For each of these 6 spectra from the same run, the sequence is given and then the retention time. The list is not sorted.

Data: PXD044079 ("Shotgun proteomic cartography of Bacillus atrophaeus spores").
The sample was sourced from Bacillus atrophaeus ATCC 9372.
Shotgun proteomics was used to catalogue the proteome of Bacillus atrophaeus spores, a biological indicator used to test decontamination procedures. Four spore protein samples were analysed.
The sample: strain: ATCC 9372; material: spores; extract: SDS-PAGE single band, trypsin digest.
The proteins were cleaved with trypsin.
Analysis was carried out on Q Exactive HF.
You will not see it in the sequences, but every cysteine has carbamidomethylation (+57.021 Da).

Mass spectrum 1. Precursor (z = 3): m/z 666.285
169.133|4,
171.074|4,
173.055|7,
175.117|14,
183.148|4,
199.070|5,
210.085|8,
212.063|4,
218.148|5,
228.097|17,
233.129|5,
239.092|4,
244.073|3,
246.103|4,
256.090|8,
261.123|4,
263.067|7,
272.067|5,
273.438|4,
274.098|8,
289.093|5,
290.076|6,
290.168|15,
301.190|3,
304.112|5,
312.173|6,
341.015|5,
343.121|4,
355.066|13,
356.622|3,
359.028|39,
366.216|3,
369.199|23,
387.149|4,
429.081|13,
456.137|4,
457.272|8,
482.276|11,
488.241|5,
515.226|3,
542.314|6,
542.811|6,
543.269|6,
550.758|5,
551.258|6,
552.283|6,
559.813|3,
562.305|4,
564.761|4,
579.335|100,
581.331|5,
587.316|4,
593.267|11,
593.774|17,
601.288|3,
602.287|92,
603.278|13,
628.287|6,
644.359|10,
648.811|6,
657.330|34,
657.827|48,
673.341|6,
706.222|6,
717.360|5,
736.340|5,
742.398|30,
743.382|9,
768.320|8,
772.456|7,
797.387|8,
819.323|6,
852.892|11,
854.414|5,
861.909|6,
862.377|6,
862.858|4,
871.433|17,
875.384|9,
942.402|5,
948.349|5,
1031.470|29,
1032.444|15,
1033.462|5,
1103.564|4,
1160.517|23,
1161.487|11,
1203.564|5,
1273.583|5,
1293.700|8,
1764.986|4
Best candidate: DGTSTDM(ox)IECEYPLGHR
Confidence in the match: 99%
Also possible: n/a
Explained peaks:
175.117: y1
312.173: y2
369.199: y3
482.276: y4
579.335: y5
290.168: y5++
742.398: y6
871.433: y7
1031.470: y8
1160.517: y9
1273.583: y10
768.320: y12++
862.377: y14++
173.055: b2
274.098: b3
233.129: y4-NH3++
562.305: y5-NH3
854.414: y7-NH3
628.287: y10-H2O++
256.090: b3-H2O
343.121: b4-H2O
706.222: b7-H2O
819.323: b8-H2O
948.349: b9-H2O
246.103: a3
304.112: int. STD
Recorded at 68.5 min

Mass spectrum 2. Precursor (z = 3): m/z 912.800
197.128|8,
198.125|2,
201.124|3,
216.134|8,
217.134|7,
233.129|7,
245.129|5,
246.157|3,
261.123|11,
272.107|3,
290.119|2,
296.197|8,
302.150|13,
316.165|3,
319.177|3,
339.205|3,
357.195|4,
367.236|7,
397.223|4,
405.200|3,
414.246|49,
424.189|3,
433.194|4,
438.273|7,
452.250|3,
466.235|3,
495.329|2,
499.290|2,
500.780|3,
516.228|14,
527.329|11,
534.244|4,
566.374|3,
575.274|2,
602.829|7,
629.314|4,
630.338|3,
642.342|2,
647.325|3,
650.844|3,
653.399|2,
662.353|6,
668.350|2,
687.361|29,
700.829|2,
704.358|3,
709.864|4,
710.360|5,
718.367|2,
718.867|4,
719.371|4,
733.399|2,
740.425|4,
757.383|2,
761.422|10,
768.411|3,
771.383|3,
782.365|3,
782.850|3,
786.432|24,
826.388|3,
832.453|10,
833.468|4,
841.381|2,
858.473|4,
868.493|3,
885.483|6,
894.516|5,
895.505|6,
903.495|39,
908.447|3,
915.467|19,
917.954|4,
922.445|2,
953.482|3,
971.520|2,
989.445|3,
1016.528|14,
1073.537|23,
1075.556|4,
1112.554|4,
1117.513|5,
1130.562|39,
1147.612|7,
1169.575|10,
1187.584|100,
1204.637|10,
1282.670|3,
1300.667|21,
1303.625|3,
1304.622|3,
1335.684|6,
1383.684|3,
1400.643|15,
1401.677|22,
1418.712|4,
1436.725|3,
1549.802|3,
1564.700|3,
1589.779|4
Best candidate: YSSKPVVAAPFGMTLGGGTEVCLPAAR
Confidence in the match: 99%
Also possible: n/a
Explained peaks:
246.157: y2
414.246: y4
527.329: y5
687.361: y6
786.432: y7
915.467: y8
1016.528: y9
1073.537: y10
1130.562: y11
1187.584: y12
1300.667: y13
650.844: y13++
1589.779: y16
466.235: b4
662.353: b6
761.422: b7
832.453: b8
903.495: b9
452.250: b9++
500.780: b10++
1147.612: b11
1204.637: b12
602.829: b12++
1335.684: b13
668.350: b13++
1436.725: b14
718.867: b14++
1549.802: b15
397.223: y4-NH3
1112.554: y11-H2O
1169.575: y12-H2O
1282.670: y13-H2O
1383.684: y14-H2O
908.447: y18-H2O++
885.483: b9-H2O
1418.712: b14-H2O
709.864: b14-H2O++
710.360: b14-NH3++
197.128: int. PV
198.125: int. SK-H2O
216.134: int. SK
217.134: int. PF-CO
245.129: int. PF
272.107: int. GMT-H2O
290.119: int. GMT
296.197: int. PVV
302.150: int. PFG
316.165: int. APF
339.205: int. VAAP
367.236: int. PVVA
433.194: int. PFGM
438.273: int. PVVAA
647.325: int. PFGMTL
719.371: b14++ M+1
Recorded at 107.0 min

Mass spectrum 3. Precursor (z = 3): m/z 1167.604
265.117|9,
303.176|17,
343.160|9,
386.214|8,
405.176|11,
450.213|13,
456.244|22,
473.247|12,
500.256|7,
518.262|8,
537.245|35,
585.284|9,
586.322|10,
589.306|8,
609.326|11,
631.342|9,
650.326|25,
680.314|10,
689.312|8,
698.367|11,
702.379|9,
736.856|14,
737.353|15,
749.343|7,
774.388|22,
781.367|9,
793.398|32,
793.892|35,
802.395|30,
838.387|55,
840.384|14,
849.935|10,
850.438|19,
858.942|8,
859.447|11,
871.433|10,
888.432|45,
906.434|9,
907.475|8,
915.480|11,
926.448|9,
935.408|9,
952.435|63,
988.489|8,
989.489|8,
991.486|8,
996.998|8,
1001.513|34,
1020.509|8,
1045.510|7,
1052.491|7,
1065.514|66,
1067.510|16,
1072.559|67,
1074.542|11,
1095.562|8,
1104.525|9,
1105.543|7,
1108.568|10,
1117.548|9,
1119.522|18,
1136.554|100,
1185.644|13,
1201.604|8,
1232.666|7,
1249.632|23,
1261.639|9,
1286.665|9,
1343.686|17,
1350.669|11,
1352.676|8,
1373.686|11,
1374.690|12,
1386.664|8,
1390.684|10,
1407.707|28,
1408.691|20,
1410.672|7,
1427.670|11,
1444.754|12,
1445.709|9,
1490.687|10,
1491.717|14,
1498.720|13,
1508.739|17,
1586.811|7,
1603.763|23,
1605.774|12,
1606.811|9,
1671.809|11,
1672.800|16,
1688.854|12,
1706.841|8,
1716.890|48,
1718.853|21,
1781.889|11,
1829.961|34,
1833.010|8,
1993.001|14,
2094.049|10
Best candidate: LINDLENYELRETILYTGTIALNGMLSM(ox)GAR
Confidence in the match: 90%
Also possible: n/a
Explained peaks:
303.176: y3
450.213: y4
537.245: y5
650.326: y6
781.367: y7
838.387: y8
952.435: y9
1065.514: y10
1136.554: y11
1249.632: y12
1350.669: y13
1407.707: y14
1508.739: y15
1671.809: y16
456.244: b4
698.367: b6
1104.525: b9
1373.686: b11
802.395: b13++
1716.890: b14
858.942: b14++
1829.961: b15
915.480: b15++
1993.001: b16
996.998: b16++
2094.049: b17
386.214: y4-CH4SO
473.247: y5-CH4SO
774.388: y8-CH4SO
888.432: y9-CH4SO
935.408: y9-NH3
1001.513: y10-CH4SO
1072.559: y11-CH4SO
1119.522: y11-NH3
1185.644: y12-CH4SO
1390.684: y14-NH3
1444.754: y15-CH4SO
1491.717: y15-NH3
793.398: b13-H2O++
793.892: b13-NH3++
849.935: b14-H2O++
850.438: b14-NH3++
988.489: b16-NH3++
265.117: int. YT
343.160: int. IND
405.176: int. LSM(ox)G
859.447: b14++ M+1
1374.690: b11 M+1
1672.800: y16 M+1
Recorded at 122.3 min

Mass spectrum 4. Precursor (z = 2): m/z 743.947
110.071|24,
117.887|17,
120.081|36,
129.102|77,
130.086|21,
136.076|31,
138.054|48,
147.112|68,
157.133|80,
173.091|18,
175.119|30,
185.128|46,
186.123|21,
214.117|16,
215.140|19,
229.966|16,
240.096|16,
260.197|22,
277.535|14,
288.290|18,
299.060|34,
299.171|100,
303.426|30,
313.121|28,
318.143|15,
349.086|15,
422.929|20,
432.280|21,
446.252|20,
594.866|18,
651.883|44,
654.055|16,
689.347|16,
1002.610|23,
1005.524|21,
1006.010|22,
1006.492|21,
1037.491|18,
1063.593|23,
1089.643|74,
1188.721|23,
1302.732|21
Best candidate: AINVSSKEILTALK
Confidence in the match: 99%
Also possible: n/a
Explained peaks:
147.112: y1
260.197: y2
432.280: y4
1002.610: y9
1089.643: y10
1188.721: y11
594.866: y11++
651.883: y12++
185.128: b2
299.171: b3
129.102: y1-H2O
130.086: y1-NH3
157.133: a2
173.091: int. TA
186.123: int. NV-CO
214.117: int. NV
215.140: int. LT
Recorded at 83.3 min

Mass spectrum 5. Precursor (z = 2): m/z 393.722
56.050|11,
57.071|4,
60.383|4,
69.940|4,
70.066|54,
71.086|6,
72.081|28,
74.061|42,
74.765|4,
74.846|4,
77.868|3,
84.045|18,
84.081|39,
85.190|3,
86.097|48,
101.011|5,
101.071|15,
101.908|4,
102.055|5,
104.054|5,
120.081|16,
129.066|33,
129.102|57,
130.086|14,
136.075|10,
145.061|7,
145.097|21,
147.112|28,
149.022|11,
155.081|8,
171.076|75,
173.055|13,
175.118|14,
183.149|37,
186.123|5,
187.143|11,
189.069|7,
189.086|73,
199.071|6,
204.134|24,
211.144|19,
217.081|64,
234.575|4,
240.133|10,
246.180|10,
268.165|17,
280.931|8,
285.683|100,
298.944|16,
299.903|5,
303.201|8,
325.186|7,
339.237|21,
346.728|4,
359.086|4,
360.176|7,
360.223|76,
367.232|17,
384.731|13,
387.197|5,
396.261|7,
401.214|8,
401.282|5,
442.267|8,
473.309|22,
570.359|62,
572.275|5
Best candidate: TDPIGVGK
Confidence in the match: 99%
Also possible: n/a
Explained peaks:
147.112: y1
204.134: y2
303.201: y3
360.223: y4
473.309: y5
570.359: y6
285.683: y6++
217.081: b2
129.102: y1-H2O
130.086: y1-NH3
186.123: y2-H2O
199.071: b2-H2O
74.061: a1
189.086: a2
183.149: int. PI-CO
211.144: int. PI
268.165: int. PIG
367.232: int. PIGV
70.066: imm(P)
72.081: imm(V)
84.081: imm(K-NH3)
86.097: imm(L/I)
Recorded at 34.6 min

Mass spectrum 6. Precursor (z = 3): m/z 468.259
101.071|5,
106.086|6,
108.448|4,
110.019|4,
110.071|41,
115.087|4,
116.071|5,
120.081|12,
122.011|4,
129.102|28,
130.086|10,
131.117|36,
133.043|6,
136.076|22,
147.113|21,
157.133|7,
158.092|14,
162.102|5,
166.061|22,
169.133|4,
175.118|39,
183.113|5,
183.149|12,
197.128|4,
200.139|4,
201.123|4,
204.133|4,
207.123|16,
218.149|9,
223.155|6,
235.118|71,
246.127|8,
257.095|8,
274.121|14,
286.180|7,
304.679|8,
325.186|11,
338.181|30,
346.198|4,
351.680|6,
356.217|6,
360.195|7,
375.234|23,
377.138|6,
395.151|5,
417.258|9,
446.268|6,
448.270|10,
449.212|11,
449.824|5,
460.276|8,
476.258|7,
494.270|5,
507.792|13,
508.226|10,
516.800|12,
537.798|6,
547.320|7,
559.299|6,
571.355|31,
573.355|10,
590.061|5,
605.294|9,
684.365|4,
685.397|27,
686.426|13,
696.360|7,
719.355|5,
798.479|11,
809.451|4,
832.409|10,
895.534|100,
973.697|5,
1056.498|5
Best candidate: ICPHPINPVTVR
Confidence in the match: 99%
Also possible: n/a
Explained peaks:
175.118: y1
375.234: y3
571.355: y5
286.180: y5++
685.397: y6
798.479: y7
895.534: y8
448.270: y8++
516.800: y9++
274.121: b2
508.226: b4
832.409: b7
158.092: y1-NH3
507.792: y9-H2O++
246.127: a2
169.133: int. PV-CO
183.113: int. VT-H2O
197.128: int. PV
201.123: int. VT
207.123: int. PH-CO
235.118: int. PH
325.186: int. PIN
395.151: int. CPH
559.299: int. PHPIN
110.071: imm(H)
133.043: imm(C(cam))
Recorded at 50.9 min